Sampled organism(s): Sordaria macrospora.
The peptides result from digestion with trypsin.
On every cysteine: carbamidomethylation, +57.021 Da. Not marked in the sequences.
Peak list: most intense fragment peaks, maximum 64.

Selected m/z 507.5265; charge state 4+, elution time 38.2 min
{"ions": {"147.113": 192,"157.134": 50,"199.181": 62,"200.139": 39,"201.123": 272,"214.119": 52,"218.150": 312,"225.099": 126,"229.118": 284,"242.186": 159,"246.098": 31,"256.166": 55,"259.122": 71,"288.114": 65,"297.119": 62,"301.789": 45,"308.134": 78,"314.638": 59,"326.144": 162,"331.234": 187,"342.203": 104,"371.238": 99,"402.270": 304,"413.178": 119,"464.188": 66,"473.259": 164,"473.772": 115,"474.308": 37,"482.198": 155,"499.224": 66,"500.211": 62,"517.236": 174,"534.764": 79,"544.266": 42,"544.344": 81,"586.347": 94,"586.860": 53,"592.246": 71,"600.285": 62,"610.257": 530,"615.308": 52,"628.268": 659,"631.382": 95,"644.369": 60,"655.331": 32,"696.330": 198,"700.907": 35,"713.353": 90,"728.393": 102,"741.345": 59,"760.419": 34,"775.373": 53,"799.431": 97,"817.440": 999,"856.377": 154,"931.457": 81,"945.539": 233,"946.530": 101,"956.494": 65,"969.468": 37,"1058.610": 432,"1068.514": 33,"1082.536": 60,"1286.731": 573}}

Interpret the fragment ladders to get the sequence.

The precursor at m/z 507.5265 with charge 4+ has a neutral mass of 2026.077 Da.

y ions in order from the C-terminus, measured from water plus a proton (19.018):
y1 147.113: +128.095 = K
y2 218.150: +71.037 = A
y3 331.234: +113.084 = L/I
y4 402.270: +71.036 = A
y6 544.344: +142.074 = a mass that would fit A + A
y7 631.382: +87.038 = S
y8 760.419: +129.037 = E
y9 817.440: +57.021 = G
y10 945.539: +128.099 = K
y11 1058.610: +113.071 = L/I
y13 1286.731: +228.121 = a gap that may be D + L/I, or E + V (this step gives no order)
Last y ion to MH+: 740.35 = an unassigned stretch

b fragments, read from the N-terminus, starting with one proton (1.007):
b? 326.144: +325.137 = an unassigned stretch
b? 413.178: +87.034 = S
b? 500.211: +87.033 = S
b? 628.268: +128.057 = Q
b? 741.345: +113.077 = L/I
b? 856.377: +115.032 = D
b? 969.468: +113.091 = L/I
b? 1082.536: +113.068 = L/I

Result: <gap 325.137>SSQLDLLKGES<gap 142.074>ALAK, incomplete where a mass is shown. L is written for L/I.

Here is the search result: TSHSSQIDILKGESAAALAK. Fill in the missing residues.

325.137 = TSH (calculated 325.139)
142.074 = AA (calculated 142.074)
Calculated mass 2026.069 Da; observed 2026.077 Da.

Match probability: 99%
Peak annotations:
147.113  y1
200.139  y2-H2O
201.123  y2-NH3
214.119  int. AAA
218.150  y2
225.099  int. SH
229.118  int. ID
242.186  int. LK
256.166  int. AAL
308.134  b3-H2O
314.638  b6++
326.144  b3
331.234  y3
342.203  int. IDI
402.270  y4
413.178  b4
482.198  b5-H2O
500.211  b5
544.344  y6
586.347  y12++
610.257  b6-H2O
628.268  b6
631.382  y7
713.353  a7
741.345  b7
760.419  y8
799.431  y9-H2O
817.440  y9
856.377  b8
945.539  y10
969.468  b9
1058.610  y11
1082.536  b10
1286.731  y13